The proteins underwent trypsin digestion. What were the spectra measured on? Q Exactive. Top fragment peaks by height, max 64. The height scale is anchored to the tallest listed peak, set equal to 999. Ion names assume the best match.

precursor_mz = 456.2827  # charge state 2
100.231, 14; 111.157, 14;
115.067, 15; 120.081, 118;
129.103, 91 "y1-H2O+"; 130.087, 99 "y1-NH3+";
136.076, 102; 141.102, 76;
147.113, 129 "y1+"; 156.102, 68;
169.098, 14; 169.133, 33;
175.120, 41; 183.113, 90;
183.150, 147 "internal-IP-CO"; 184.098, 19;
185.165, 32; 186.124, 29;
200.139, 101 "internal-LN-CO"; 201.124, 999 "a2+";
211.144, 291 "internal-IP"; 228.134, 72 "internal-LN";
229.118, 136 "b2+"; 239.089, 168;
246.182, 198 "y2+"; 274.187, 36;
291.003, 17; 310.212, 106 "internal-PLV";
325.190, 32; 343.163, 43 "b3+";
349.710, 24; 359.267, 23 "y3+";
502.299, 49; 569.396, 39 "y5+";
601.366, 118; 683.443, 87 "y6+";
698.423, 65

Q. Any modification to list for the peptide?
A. No.

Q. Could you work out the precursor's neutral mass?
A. 910.551 Da [(m/z − 1.00728) × 2].

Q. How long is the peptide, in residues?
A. 8 residues long.

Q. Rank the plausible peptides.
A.
1. DLNIPLVK: near certain, 98%

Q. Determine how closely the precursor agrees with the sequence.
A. theoretical_mz=456.2817; error=+2.3 ppm.

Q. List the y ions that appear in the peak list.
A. y1, y2, y3, y5 and y6.